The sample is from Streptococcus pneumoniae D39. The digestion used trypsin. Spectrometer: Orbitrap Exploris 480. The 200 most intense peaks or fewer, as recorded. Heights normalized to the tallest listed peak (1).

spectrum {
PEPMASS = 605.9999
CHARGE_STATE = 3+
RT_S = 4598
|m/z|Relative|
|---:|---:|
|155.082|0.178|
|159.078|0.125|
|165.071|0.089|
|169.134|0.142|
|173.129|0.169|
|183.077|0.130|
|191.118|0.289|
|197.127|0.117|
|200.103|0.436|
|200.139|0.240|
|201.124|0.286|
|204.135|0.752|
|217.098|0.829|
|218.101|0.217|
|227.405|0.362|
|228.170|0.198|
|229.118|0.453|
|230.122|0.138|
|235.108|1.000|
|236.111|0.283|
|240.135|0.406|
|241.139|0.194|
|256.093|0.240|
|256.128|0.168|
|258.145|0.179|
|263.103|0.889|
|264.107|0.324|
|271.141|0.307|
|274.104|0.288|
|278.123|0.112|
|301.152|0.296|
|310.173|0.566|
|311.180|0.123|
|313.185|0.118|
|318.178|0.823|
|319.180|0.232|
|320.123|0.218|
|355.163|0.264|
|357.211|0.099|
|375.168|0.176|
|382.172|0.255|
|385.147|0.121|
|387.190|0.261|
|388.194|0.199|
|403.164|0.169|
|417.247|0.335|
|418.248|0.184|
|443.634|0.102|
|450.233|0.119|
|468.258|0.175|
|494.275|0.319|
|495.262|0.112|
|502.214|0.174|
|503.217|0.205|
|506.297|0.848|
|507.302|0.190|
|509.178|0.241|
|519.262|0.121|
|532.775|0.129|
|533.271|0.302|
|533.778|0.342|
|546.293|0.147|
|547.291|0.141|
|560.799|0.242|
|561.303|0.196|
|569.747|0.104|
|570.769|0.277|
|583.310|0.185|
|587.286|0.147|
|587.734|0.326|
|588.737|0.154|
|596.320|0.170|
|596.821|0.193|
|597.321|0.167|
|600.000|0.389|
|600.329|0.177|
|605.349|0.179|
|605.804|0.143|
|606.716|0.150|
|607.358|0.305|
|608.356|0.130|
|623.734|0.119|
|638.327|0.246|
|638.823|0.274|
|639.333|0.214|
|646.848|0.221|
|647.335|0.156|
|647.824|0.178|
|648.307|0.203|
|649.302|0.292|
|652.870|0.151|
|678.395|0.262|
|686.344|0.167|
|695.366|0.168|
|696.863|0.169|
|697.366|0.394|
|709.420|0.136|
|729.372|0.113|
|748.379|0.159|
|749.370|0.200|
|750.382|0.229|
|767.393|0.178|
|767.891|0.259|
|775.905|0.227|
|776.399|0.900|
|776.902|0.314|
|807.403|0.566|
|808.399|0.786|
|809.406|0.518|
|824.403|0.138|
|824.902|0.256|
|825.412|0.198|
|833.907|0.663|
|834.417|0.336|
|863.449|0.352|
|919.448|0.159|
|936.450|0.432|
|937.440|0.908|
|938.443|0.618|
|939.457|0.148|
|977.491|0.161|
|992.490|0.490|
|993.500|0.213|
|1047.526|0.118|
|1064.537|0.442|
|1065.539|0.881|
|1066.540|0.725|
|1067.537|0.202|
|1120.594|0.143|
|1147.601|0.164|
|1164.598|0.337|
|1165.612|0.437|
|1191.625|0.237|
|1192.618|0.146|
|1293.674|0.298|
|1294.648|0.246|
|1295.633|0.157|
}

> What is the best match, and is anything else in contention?
QAAQLIAKEEEVPVYK (very strong, 99%)

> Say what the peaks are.
1065.539 = b10-NH3+ | 506.297 = y4+ | 1066.540 = b10-NH3+ 13C | 310.173 = y2+ | 992.490 = y8+ | 200.103 = b2+ | 600.000 = parent-H2O+++ | 863.449 = y7+ | 494.275 = b5-H2O+ | 271.141 = b3+ | 1293.674 = b12-NH3+ | 678.395 = b7-H2O+ | 387.190 = KEE internal | 382.172 = b4-NH3+ | 560.799 = y9++ | 1191.625 = y10+ | 646.848 = b12-H2O++ | 993.500 = y8+ 13C | 1067.537 = b10-NH3+ 13C2 | 561.303 = y9++ 13C | 596.821 = y10++ 13C | 507.302 = y4+ 13C | 600.329 = parent-H2O+++ 13C | 596.320 = y10++ | 695.366 = b13-H2O++ | 597.321 = y10++ 13C2 | 647.335 = b12-NH3++ | 652.870 = y11++ | 1120.594 = y9+ | 183.077 = b2-NH3+ | 311.180 = y2+ 13C | 313.185 = AQL internal | 495.262 = b5-NH3+

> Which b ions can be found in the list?
b2 and b3.